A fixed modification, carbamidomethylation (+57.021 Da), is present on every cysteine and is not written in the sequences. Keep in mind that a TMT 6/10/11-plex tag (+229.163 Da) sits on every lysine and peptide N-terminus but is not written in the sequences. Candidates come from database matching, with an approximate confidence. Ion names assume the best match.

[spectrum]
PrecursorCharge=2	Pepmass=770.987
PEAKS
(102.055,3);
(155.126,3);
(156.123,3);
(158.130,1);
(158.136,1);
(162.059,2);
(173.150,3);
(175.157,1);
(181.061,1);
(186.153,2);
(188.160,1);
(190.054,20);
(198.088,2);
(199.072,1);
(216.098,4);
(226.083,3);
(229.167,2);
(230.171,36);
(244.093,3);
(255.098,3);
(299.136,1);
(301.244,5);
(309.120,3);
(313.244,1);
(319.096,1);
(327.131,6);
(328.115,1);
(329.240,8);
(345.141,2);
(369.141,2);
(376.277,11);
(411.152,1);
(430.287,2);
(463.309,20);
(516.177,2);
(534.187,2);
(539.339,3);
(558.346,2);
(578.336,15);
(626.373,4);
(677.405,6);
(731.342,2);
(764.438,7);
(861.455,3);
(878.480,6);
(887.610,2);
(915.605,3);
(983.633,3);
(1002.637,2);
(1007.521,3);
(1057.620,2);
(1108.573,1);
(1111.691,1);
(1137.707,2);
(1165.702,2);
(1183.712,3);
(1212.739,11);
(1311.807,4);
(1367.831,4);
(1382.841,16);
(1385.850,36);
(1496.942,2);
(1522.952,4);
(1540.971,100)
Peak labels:
230.17	cleaved tag
301.24	a1
329.24	b1
376.28	y1
430.29	b2
539.34	y2
558.35	b3
626.37	y3
887.61	a4
915.61	b4
983.63	y4
1002.64	b5
1111.69	y5
1137.71	a6
1165.70	b6
1212.74	y6
1540.97	precursor
Assignment: VTQKSYK (probable, 90%)
PTMs: only the fixed ones; Share of listed intensity explained: 48%; Cleavages seen: 6 of 6; From protein: Keratin, type II cytoskeletal 8 (KRT8, P05787); Measured neutral mass: 1539.959 Da; Order taken from the database: none

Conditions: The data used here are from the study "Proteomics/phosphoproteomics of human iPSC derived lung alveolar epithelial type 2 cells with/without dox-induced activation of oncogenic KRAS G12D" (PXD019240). The sample material stems from Homo sapiens. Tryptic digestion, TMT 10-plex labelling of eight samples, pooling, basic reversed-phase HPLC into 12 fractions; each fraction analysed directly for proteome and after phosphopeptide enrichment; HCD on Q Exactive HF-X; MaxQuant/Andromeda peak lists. The proteins had been digested by trypsin. These spectra were measured on Q Exactive HF-X. Where isotope peaks gave a fragment's charge, it was converted to its singly charged m/z.